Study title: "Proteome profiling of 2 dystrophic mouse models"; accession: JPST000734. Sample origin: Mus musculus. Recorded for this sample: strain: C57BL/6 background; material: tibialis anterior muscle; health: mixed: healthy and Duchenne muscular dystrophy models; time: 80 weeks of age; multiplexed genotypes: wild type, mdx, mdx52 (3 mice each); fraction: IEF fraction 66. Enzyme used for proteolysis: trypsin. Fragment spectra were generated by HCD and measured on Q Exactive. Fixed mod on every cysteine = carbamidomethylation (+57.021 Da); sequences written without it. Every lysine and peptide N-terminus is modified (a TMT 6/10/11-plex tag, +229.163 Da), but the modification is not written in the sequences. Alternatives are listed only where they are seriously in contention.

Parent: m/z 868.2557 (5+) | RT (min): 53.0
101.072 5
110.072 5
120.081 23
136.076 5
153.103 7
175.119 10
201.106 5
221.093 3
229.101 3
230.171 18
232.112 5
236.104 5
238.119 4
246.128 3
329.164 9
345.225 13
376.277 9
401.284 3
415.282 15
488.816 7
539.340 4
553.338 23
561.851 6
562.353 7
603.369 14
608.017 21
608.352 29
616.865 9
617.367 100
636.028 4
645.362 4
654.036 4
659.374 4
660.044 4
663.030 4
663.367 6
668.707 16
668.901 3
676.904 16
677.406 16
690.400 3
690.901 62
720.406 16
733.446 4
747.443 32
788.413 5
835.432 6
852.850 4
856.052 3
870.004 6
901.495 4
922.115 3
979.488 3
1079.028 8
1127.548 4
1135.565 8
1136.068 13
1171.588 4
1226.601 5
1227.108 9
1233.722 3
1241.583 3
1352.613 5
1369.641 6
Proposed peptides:
  KIEFEQFLPM[+15.9949]MQAISNNKDQGGYEDFVEGLR	55%
  KIEFEQFLPMM[+15.9949]QAISNNKDQGGYEDFVEGLR	45%
The peaks do not settle the modification site.
Source protein: Myosin light chain 1/3, skeletal muscle isoform (Myl1, P05977)
Explained peaks, assuming the first: imm(Q) at 101.072, imm(F) at 120.081, imm(Y) at 136.076, y1 at 175.119, int. GY at 221.093, intact tag at 230.171, y3 at 345.225, b3²⁺ at 415.282, b4²⁺ at 488.816, b5²⁺ at 553.338, b6²⁺ at 617.367, b7²⁺ at 690.901, y6 at 720.406, b8²⁺ at 747.443, y7 at 835.432, y17²⁺ at 1079.028, y9 at 1127.548, y18²⁺ at 1135.565, y18²⁺+i at 1136.068, y20-NH3²⁺ at 1226.601, y20-NH3²⁺+i at 1227.108, b6 at 1233.722, y11 at 1241.583, y12-NH3 at 1352.613, y12 at 1369.641